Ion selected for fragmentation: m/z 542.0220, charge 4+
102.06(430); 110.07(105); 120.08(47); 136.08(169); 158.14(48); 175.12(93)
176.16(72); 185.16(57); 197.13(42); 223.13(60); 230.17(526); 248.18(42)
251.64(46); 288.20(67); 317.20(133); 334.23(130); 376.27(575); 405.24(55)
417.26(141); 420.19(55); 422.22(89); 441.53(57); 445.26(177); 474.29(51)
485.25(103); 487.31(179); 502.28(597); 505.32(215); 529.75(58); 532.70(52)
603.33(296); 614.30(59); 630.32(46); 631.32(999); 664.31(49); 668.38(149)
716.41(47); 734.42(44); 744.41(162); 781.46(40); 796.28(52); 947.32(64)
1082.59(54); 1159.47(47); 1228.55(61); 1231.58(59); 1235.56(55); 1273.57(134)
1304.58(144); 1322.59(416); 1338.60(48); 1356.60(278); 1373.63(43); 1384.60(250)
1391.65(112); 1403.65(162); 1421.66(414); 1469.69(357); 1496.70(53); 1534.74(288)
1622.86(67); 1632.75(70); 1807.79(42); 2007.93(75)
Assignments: no assignments
Proposed peptide: none found
Neutral mass: 2164.059 Da

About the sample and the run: The sample is from Nematostella vectensis. The sample: material: decellularized mesoglea (extracellular matrix). Proteolytic enzyme: trypsin. The instrument used was Q Exactive.